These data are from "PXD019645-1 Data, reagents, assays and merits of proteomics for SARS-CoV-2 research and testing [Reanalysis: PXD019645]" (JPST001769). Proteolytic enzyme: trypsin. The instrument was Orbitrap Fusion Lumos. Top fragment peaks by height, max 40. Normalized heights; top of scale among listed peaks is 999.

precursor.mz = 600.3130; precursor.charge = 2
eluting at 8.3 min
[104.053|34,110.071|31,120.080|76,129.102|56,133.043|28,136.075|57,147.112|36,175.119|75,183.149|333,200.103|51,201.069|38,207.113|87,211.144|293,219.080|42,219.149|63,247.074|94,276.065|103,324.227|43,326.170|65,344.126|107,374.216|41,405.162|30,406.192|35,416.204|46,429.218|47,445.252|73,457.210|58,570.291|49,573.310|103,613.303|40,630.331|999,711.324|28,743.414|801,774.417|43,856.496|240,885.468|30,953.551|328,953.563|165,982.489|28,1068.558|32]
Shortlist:
* MDPLIGQAAQR (confidence 99%)
Modifications: none | Theoretical neutral mass: 1198.6128 Da | Matched intensity: 79% | Backbone bonds with an ion: 8 of 10 | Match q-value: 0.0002
Peak labels:
- y1 +R, 175.119
- y3 +AQ, 374.216
- y4 +A, 445.252
- y5 +Q, 573.310
- y6 +G, 630.331
- y7 +I, 743.414
- y8 +L, 856.496
- y9 +P, 953.551
- b2 +MD, 247.074
- b3 +P, 344.126
- b4 +L, 457.210
- b5 +I, 570.291
- y6-NH3, 613.303
- a2, 219.080
- a4, 429.218
- int PL-CO, 183.149
- int QA, 200.103
- int PL, 211.144
- int PLI, 324.227
- int DPL, 326.170
- immonium M, 104.053